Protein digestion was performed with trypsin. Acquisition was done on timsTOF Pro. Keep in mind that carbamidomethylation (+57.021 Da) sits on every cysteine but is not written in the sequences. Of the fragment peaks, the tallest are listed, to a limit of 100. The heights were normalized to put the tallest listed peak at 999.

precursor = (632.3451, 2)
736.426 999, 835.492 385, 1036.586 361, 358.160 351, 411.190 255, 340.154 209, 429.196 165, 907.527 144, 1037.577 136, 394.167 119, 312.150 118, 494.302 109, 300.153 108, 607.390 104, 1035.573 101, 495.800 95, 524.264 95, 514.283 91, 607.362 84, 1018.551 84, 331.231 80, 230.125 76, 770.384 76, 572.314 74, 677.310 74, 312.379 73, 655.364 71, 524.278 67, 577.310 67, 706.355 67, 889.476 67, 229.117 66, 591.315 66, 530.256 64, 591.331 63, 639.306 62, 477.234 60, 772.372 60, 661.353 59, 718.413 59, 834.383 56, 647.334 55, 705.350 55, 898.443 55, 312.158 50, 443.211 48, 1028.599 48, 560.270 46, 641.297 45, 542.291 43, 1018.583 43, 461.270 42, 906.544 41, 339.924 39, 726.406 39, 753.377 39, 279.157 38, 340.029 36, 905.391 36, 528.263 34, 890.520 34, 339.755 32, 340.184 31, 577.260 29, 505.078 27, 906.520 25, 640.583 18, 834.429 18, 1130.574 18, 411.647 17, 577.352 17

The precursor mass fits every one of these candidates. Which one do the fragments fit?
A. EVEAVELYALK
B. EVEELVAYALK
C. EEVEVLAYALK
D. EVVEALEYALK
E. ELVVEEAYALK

A
Tally of matched b and y ions: 12 for A, 7 for B, 5 for C, 7 for D and 3 for E.

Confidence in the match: confident, 99%
Peak assignments: 736.426: y6 | 835.492: y7 | 358.160: b3 | 411.190: b4-H2O | 340.154: b3-H2O | 429.196: b4 | 494.302: y4 | 300.153: int VEA | 607.390: y5 | 1035.573: y9 | 1018.551: y9-NH3 | 331.231: y3 | 770.384: b7 | 229.117: b2 | 639.306: b6-H2O | 477.234: int ELYA | 718.413: y6-H2O | 528.263: b5 | 906.520: y8